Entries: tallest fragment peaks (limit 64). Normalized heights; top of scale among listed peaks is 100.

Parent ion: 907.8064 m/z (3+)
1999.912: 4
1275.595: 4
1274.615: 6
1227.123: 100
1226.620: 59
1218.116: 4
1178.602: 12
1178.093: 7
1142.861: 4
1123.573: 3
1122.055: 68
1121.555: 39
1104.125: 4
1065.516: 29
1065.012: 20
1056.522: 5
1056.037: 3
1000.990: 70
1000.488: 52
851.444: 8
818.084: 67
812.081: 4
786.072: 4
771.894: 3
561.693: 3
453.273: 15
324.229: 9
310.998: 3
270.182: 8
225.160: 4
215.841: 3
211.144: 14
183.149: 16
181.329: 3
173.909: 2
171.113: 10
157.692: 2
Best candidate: GLVPILEPEIDIASPDKQ[Deamidated]AAEDMLR 75%
Neutral mass: 2720.397 Da
Interpreted peaks:
- 1227.123: y22^2+ 13C
- 1000.990: y18^2+ 13C
- 1122.055: y20^2+ 13C
- 818.084: y22^3+
- 1226.620: y22^2+
- 1000.488: y18^2+
- 1121.555: y20^2+
- 1065.516: y19^2+ 13C
- 1065.012: y19^2+
- 453.273: int(PILE)
- 1178.602: y21^2+ 13C
- 171.113: b2
- 324.229: int(PIL)
- 270.182: b3
- 1178.093: y21^2+
- 1274.615: y11
- 1218.116: y22-NH3^2+

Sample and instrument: organism=Ferrimicrobium acidiphilum DSM 19497. Sample conditions: strain: DSM 19497; material: cells. Enzymatic digestion was performed using trypsin. Peptides were fragmented with HCD and the spectra were recorded on Orbitrap Fusion.